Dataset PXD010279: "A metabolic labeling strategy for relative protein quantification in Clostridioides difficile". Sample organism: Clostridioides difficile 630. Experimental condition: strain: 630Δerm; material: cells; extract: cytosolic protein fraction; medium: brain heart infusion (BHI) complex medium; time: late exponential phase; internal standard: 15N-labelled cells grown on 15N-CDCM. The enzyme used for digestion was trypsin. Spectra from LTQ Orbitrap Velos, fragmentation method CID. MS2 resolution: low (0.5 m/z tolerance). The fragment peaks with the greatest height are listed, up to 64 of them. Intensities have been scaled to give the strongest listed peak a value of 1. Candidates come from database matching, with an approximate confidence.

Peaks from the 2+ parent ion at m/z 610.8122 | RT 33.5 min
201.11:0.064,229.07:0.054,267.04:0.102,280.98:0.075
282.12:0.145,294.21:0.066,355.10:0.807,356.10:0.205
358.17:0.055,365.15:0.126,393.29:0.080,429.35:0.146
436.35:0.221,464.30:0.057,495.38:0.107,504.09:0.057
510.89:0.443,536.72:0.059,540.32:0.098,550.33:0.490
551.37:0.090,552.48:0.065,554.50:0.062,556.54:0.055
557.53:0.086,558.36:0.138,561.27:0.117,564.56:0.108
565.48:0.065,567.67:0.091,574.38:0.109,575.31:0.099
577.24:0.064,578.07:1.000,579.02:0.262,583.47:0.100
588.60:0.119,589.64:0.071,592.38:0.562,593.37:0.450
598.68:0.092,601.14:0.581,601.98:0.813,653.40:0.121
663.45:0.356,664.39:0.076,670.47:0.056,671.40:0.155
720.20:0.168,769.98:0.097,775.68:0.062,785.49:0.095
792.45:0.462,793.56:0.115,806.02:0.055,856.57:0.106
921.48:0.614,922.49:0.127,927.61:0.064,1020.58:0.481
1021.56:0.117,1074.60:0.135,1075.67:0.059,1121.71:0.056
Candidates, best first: {"VTVEEINAAM(+15.99)K": "99%"}
Error: -1.6 ppm; Share of listed intensity explained: 49%; Cleavages seen: 10 of 10; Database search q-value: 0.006; Protein match: Glyceraldehyde-3-phosphate dehydrogenase (gapA, Q181T9); Order not shown by the fragments: none
Peak annotations: 601.98 precursor-H2O²⁺, 921.48 y8, 550.33 y5, 1020.58 y9, 792.45 y7, 510.89 y9²⁺, 663.45 y6, 436.35 y4, 671.40 b6, 429.35 b4, 558.36 b5, 1074.60 b10, 922.49 y8 M+1, 365.15 y3, 653.40 b6-H2O, 1021.56 y9 M+1, 561.27 y10²⁺, 793.56 y7 M+1, 856.57 b8, 540.32 b5-H2O, 785.49 b7, 551.37 y5 M+1, 664.39 y6 M+1, 294.21 y2, 201.11 b2, 927.61 b9, 1075.67 b10 M+1, 1121.71 y10